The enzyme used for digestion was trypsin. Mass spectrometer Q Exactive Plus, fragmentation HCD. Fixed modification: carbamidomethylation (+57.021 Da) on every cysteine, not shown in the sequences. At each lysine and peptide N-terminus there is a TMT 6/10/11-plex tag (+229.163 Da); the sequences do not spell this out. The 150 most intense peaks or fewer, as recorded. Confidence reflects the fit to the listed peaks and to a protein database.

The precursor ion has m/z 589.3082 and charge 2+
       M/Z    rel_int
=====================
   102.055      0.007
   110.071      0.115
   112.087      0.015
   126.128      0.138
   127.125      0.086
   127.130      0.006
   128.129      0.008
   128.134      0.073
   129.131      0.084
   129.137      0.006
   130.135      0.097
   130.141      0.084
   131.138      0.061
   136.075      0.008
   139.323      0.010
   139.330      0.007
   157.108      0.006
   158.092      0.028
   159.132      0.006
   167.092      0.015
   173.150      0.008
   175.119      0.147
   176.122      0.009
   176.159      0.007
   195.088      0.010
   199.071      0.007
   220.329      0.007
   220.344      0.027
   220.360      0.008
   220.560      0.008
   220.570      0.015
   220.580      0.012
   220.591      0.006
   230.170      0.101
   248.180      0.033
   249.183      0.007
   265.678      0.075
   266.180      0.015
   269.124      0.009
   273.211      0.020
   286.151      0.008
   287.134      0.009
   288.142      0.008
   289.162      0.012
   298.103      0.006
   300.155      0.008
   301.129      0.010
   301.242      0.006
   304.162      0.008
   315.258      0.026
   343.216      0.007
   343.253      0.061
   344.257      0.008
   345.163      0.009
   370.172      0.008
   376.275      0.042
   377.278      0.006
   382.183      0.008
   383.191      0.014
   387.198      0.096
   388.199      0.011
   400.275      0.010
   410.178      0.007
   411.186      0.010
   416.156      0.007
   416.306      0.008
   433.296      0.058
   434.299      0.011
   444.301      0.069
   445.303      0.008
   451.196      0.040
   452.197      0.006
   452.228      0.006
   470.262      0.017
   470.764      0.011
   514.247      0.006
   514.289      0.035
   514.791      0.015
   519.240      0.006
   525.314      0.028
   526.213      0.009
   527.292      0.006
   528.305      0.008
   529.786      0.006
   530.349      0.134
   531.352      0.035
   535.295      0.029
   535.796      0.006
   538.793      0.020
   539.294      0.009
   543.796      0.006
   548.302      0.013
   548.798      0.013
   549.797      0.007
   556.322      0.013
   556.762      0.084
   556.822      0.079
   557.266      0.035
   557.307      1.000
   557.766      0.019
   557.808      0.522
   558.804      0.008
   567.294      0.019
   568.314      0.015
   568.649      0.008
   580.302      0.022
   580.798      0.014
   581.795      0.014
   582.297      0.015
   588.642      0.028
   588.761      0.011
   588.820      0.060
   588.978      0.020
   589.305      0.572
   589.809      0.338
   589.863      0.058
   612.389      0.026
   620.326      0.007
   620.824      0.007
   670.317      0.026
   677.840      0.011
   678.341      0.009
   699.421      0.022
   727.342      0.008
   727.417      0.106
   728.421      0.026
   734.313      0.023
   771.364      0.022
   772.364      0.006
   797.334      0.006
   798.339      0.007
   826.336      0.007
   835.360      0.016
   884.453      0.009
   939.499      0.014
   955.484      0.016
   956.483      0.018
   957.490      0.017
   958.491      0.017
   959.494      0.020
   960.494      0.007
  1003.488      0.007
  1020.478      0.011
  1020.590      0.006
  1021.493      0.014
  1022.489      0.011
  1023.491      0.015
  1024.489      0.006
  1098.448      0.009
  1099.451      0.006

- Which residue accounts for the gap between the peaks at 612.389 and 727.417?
  The gap is 115.028, which matches aspartate (D), residue mass 115.027.

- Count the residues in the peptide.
  Residue count: 8.

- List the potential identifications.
  LTPADM[Oxidation]ER
Confidence in the match: secure, 99%

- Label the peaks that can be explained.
  175.119: y(1); 304.162: y(2); 451.196: y(3); 734.313: y(6); 835.360: y(7); 343.253: b(1); 444.301: b(2); 612.389: b(4); 727.417: b(5); 1003.488: b(7); 157.108: y(1)-H2O; 158.092: y(1)-NH3; 286.151: y(2)-H2O; 287.134: y(2)-NH3; 387.198: y(3)-CH4SO; 670.317: y(6)-CH4SO; 771.364: y(7)-CH4SO; 939.499: b(7)-CH4SO; 315.258: a(1); 416.306: a(2); 699.421: a(5); 557.307: p-CH4SO 2+; 580.302: p-H2O 2+; 589.305: p 2+; 102.055: imm. E; 112.087: imm. R-NH3; 230.170: whole tag; 126.128: reporter; 127.125: reporter; 127.130: reporter; 128.129: reporter; 128.134: reporter; 129.131: reporter; 129.137: reporter; 130.135: reporter; 130.141: reporter; 131.138: reporter; 176.122: y(1) M+1; 344.257: b(1) M+1; 388.199: y(3)-CH4SO M+1; 445.303: b(2) M+1; 452.197: y(3) M+1; 557.808: p-CH4SO 2+ M+1; 589.809: p 2+ M+1; 728.421: b(5) M+1; 772.364: y(7)-CH4SO M+1

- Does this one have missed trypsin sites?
  No missed cleavages.

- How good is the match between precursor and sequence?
  Calc. m/z 589.3079, error +0.6 ppm.

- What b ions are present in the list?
  b1, b2, b4, b5 and b7.

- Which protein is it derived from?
  AraC family transcriptional regulator (DQK91_18670, A0A6P1ZDI3), residues 215 to 222.